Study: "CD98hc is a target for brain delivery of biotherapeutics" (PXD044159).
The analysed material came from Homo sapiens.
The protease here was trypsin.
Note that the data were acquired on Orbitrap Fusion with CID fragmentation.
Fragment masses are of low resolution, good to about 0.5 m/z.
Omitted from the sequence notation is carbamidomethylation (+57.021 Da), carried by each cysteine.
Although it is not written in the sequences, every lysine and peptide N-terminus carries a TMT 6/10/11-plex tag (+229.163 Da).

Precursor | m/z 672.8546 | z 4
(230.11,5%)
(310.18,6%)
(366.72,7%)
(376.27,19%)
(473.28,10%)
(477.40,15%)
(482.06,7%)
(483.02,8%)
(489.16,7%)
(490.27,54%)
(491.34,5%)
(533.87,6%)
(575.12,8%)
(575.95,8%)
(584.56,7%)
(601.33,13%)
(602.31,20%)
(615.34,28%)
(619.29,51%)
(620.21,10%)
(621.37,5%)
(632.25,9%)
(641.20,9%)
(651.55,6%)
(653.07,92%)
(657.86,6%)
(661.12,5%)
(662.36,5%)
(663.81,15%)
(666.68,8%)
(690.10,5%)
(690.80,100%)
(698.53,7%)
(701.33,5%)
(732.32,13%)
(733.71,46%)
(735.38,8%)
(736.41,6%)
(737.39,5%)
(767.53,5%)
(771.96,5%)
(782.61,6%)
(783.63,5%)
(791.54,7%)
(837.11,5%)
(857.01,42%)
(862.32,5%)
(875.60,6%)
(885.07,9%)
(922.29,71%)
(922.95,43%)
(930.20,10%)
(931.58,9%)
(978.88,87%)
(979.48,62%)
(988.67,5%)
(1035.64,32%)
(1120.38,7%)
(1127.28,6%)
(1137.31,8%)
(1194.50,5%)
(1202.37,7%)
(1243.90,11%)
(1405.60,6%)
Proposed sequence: QTWTVQNNGHSVMMLLENK (0.99)
Chemical formula: C111[13C]8H192N30[15N]2O34S2; Theoretical neutral mass: 2687.3929 Da; Precursor error: -1.3 ppm; Intensity explained: 44%; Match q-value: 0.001; From protein: Carbonic anhydrase 4 (CA4, P22748); Protein positions: 79-97; Organism: Homo sapiens
Annotated peaks: 376.27 is y1, 490.27 is y2, 619.29 is y3, 310.18 is y3²⁺, 732.32 is y4, 366.72 is y4²⁺, 615.34 is y14³⁺, 698.53 is b10²⁺, 791.54 is b12²⁺, 857.01 is b13²⁺, 978.88 is b15²⁺, 1035.64 is b16²⁺, 473.28 is y2-NH3, 602.31 is y3-NH3, 735.38 is y11-H2O²⁺, 601.33 is y3-H2O or b8²⁺, 922.29 is y14²⁺ or b14²⁺, 491.34 is y2 13C, 620.21 is y3 13C